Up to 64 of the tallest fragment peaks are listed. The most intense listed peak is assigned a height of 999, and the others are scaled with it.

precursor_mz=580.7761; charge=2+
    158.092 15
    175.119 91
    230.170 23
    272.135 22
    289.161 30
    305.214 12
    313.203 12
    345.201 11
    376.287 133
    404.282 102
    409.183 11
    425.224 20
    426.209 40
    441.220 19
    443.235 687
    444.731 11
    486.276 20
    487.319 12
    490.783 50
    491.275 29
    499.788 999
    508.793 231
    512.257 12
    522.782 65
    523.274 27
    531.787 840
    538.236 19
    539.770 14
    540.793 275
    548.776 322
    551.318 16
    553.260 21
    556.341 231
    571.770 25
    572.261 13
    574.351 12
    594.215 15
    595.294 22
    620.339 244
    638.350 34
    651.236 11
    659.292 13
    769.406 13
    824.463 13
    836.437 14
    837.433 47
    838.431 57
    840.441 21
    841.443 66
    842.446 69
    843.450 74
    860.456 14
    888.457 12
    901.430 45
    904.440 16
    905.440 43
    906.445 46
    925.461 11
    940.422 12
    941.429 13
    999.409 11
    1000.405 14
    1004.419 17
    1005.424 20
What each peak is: y1 at 175.119, y2 at 289.161, y4 at 443.235, b1 at 404.282, b2 at 551.318, y1-NH3 at 158.092, y2-NH3 at 272.135, y4-H2O at 425.224, y4-NH3 at 426.209, y5-H3PO4 at 512.257, y6-H3PO4 at 659.292, b2-CH4SO at 487.319, b3-H3PO4 at 620.339, b6-H3PO4 at 888.457, a1 at 376.287, precursor-H3PO4++ at 531.787, precursor-CH4SO++ at 548.776, precursor-H2O++ at 571.770, precursor-NH3++ at 572.261, tag ion at 305.214
Peptide candidates:
#1 [TMTpro]-VM[Oxidation]S[Phospho]PGNR (prob. 99%)
Modifications: a TMTpro tag on the N-terminus, oxidation on M2 and phosphorylation on S3
Elemental formula: C38[13C]7H79N12[15N]2O17PS
Calculated monoisotopic mass: 1159.5381 Da
Backbone bonds with an ion: 5 of 6
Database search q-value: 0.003
Source protein: Atrophin-1 (ATN1, P54259)
Protein positions: 894-900
Observed mass: 1159.538 Da

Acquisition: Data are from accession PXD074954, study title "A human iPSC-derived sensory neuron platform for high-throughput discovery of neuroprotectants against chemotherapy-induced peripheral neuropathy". Organism of origin: Homo sapiens. Conditions of this sample: run type: fraction series; extract: Fe-NTA phosphopeptide enrichment; fraction: 4. Protease used: trypsin. Which instrument and fragmentation? Orbitrap Ascend and HCD.